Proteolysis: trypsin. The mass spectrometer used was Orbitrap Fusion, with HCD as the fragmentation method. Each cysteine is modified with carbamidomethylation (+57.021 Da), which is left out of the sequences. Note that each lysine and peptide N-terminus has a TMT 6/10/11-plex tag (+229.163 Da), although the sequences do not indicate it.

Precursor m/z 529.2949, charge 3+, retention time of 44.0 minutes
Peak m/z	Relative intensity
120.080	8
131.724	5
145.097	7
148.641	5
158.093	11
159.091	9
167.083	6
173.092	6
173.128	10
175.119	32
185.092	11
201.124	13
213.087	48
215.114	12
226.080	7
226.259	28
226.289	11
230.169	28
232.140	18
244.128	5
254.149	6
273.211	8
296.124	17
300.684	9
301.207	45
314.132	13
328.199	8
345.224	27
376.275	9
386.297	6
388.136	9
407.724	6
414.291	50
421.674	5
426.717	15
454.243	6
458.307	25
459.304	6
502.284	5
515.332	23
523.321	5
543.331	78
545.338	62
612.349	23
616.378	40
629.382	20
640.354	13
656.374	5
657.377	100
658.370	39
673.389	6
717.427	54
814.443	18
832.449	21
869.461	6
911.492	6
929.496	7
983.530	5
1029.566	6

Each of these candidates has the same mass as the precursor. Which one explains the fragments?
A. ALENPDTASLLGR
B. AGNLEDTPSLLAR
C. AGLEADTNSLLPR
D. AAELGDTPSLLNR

Candidate A: ALENPDTASLLGR. Matched b and y ions: 14 for A, 2 for B, 2 for C and 3 for D.

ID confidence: 0.99
Fragment annotation:
mz,ion
657.377,b4
543.331,b3
545.338,y5
717.427,y7
414.291,b2
213.087,PD internal
301.207,b1
616.378,y6
175.119,y1
230.169,intact tag
345.224,y3
458.307,y4
515.332,a3
832.449,y8
629.382,a4
232.140,y2
814.443,y8-H2O
296.124,PDT-H2O internal
640.354,b4-NH3
314.132,PDT internal
201.124,SL internal
215.114,y2-NH3
158.093,y1-NH3
185.092,PD-CO internal
173.128,SL-CO internal
273.211,a1
328.199,y3-NH3
929.496,y9
145.097,TA-CO internal
173.092,TA internal
911.492,y9-H2O
869.461,b6
386.297,a2
407.724,y8-H2O(2+)